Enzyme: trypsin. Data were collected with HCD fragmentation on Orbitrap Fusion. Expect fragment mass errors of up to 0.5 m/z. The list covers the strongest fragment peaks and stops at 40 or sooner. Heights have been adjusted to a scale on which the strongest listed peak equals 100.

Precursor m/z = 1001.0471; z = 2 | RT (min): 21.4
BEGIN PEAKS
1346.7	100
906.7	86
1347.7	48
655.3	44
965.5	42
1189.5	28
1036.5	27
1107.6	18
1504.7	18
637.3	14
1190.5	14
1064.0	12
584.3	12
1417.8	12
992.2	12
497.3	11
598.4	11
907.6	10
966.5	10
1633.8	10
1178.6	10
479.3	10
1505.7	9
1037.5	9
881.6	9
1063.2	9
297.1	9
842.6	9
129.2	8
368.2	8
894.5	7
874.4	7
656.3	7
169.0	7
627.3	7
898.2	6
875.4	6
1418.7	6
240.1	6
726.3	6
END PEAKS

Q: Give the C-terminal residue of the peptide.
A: Arginine [R].

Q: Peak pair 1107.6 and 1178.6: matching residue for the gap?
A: For a gap of 71.0, the match is alanine (A), with residue mass 71.0.

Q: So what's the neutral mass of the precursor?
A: Computed: 2000.080 Da. Method: (m/z − 1.00728) × 2.

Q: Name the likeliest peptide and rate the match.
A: APAKESAPAAAAPAAQPALAAR (99%)

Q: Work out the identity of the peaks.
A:
169.0: b2
240.1: b3
368.2: b4
479.3: b5-H2O
497.3: b5
584.3: b6
598.4: y6
627.3: a7
637.3: b7-H2O
655.3: b7
656.3: b7 isotope
726.3: y7
881.6: y19++
894.5: b10
965.5: y10 or b11
992.2: precursor-H2O++
1036.5: y11 or b12
1107.6: y12
1178.6: y13
1346.7: y15
1347.7: y15 isotope
1417.8: y16
1418.7: y16 isotope
1504.7: y17
1505.7: y17 isotope
1633.8: y18